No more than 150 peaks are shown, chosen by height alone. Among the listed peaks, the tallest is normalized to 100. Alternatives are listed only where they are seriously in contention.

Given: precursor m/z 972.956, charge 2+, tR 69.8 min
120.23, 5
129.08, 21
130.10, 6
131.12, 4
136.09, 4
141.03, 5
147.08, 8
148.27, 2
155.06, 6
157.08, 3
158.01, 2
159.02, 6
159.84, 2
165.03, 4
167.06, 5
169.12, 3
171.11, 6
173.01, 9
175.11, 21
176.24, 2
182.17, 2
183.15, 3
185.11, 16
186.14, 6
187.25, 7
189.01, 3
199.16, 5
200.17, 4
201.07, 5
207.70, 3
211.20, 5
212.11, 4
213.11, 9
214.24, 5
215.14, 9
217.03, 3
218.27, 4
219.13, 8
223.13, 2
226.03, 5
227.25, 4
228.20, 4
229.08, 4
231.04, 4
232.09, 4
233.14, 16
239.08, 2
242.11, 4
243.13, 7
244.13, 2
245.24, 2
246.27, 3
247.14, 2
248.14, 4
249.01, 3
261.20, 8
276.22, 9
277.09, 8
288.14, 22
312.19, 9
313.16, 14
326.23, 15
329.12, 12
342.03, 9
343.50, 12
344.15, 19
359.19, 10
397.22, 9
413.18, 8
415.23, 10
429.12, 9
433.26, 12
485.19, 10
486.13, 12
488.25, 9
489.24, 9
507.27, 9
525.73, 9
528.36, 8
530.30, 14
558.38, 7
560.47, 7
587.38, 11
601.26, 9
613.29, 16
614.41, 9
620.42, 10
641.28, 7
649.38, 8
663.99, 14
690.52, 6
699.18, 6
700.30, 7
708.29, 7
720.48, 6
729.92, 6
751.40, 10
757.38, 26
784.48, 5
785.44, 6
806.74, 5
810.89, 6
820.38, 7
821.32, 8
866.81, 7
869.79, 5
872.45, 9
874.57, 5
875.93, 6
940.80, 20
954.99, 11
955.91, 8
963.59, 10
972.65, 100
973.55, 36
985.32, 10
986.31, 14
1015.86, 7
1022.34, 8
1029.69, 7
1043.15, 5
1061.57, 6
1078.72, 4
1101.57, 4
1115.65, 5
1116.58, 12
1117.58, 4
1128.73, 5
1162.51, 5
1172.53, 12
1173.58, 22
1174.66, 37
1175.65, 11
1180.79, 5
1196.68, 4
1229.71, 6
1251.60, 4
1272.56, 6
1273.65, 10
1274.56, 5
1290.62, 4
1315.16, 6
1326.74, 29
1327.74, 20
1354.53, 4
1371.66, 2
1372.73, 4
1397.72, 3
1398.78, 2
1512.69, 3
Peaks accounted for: [(147.08, "y1"), (218.27, "y2"), (507.27, "y5"), (620.42, "y6"), (757.38, "y7"), (872.45, "y8"), (1116.58, "y10"), (1229.71, "y11"), (1326.74, "y12"), (663.99, "y12²⁺"), (1397.72, "y13"), (1512.69, "y14"), (261.20, "b2"), (433.26, "b4"), (129.08, "y1-H2O"), (243.13, "b2-H2O"), (344.15, "b3-H2O"), (415.23, "b4-H2O"), (530.30, "b5-H2O"), (601.26, "b6-H2O"), (233.14, "a2"), (1117.58, "y10 13C"), (1327.74, "y12 13C"), (1398.78, "y13 13C")]
Candidate: EMTADAPLMLDHLSDSAK
ID confidence: confident
Mods: none
Chemical formula: C81H133N21O30S2
Calculated mass: 1943.8969 Da
Share of listed intensity explained: 22%
Precursor neutral mass: 1943.897 Da

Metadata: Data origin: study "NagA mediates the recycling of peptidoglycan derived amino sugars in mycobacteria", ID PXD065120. Biological source: Mycolicibacterium smegmatis. Conditions of this sample: material: whole cells; medium: Middlebrook 7H9; time: mid-exponential phase (OD600 0.8); genotype: wild type. Enzyme: trypsin. Acquired on Orbitrap Fusion. Expect fragment mass errors of up to 0.5 m/z.